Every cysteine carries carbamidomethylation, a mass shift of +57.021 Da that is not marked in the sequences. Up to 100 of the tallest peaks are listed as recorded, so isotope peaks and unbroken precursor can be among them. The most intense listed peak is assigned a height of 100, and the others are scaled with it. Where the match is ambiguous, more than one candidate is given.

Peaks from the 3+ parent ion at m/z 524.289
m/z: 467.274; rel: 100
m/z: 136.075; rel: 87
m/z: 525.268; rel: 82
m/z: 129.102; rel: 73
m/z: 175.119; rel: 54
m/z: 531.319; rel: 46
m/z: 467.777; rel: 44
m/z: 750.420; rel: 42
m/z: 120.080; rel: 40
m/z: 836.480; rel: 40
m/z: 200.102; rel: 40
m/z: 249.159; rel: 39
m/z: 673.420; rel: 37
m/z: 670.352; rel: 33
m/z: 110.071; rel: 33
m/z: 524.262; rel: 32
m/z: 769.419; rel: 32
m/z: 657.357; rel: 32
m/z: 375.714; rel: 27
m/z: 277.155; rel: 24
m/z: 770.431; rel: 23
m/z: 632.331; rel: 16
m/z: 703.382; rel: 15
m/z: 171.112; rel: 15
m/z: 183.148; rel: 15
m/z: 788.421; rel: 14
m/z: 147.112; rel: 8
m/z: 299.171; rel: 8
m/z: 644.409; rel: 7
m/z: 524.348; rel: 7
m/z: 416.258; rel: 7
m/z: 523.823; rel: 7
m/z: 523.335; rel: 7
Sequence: DGRLDIVVATDVAAR 90%
Mods: none
Formula: C66H115N21O23
Calculated mass: 1569.8475 Da
Cleavages seen: 6 of 14
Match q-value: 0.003
Taxon: Pseudomonas putida
Precursor neutral mass: 1569.845 Da
Residues whose order the peaks leave open: D1-I6, T10-D11, V12-A14
Matched peaks: 175.12 (y1), 670.35 (b6), 769.42 (b7), 632.33 (y6), 703.38 (y7), 416.26 (y4)

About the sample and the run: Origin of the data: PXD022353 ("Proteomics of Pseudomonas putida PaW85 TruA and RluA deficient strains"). Material from Pseudomonas putida KT2440 was analysed. Sample details: strain: PaW85 (KT2440 isogenic); material: whole cells; genotype: rluA deletion; medium: M9 glucose + casamino acids; time: mid-log phase. Digestion was done with trypsin. The instrument in this experiment was LTQ Orbitrap XL.